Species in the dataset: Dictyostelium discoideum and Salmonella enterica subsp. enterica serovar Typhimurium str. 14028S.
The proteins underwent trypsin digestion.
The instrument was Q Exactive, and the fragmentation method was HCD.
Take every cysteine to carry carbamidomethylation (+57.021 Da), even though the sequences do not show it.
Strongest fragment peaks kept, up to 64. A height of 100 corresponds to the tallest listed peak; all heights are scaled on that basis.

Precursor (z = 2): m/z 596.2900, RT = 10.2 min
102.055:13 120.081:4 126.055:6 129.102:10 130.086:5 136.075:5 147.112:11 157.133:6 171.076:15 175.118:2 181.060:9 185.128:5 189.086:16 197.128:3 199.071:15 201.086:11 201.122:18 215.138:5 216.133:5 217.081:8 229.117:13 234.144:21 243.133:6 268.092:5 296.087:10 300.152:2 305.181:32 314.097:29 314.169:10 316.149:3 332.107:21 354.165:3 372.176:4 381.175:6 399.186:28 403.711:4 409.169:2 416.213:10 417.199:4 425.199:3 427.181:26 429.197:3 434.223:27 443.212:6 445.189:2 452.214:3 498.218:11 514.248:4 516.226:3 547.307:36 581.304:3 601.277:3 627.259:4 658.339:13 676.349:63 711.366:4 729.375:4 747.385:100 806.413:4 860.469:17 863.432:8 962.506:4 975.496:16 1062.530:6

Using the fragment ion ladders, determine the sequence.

In neutral form, the 2+ precursor at m/z 596.2900 has a mass of 1190.565 Da.

From the C-terminus, the y series, with water plus one proton (19.018) as its origin:
y1 147.112: +128.094 = K
y2 234.144: +87.032 = S
y3 305.181: +71.037 = A
y4 434.223: +129.042 = E
y5 547.307: +113.084 = L/I
y6 676.349: +129.042 = E
y7 747.385: +71.036 = A
y8 860.469: +113.084 = L/I
y9 975.496: +115.027 = D
y10 1062.530: +87.034 = S
From the end of the y ladder to the whole peptide (MH+): 129.04 = maybe E

The b ladder begins at 1.007 (a proton) and is read from the N-terminus:
b2 217.081: +216.074 = possibly D + T, or E + S (order not shown)
b3 332.107: +115.026 = D
b4 445.189: +113.082 = L/I
b5 516.226: +71.037 = A

Result: (129.04 Da)SDLAELEASK, incomplete where a mass is shown. Mass does not tell L from I, so L stands for either.

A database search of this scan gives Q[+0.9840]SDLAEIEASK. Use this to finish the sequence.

Q[+0.9840] accounts for the 129.04 gap (calc. 129.043).
The whole peptide comes to 1190.567 Da, against 1190.565 measured.

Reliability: 99%
Ion assignments:
a1: 102.06
y1-H2O: 129.10
y1-NH3: 130.09
y1: 147.11
int. LA-CO: 157.13
int. LA: 185.13
a2: 189.09
b2-H2O: 199.07
int. AE: 201.09
int. DL-CO: 201.12
int. EI-CO: 215.14
y2-H2O: 216.13
b2: 217.08
int. DL: 229.12
y2: 234.14
int. EI: 243.13
int. DLA: 300.15
y3: 305.18
b3-H2O: 314.10
int. LAE: 314.17
int. SDL: 316.15
b3: 332.11
int. EIE-H2O: 354.17
int. EIE: 372.18
y4-H2O: 416.21
y4-NH3: 417.20
b4-H2O: 427.18
int. DLAE: 429.20
y4: 434.22
int. AEIE: 443.21
b4: 445.19
b5-H2O: 498.22
b5: 516.23
y5: 547.31
b6-H2O: 627.26
y6-H2O: 658.34
y6: 676.35
y7-H2O: 729.38
y7: 747.39
y8: 860.47
y9: 975.50
y10: 1062.53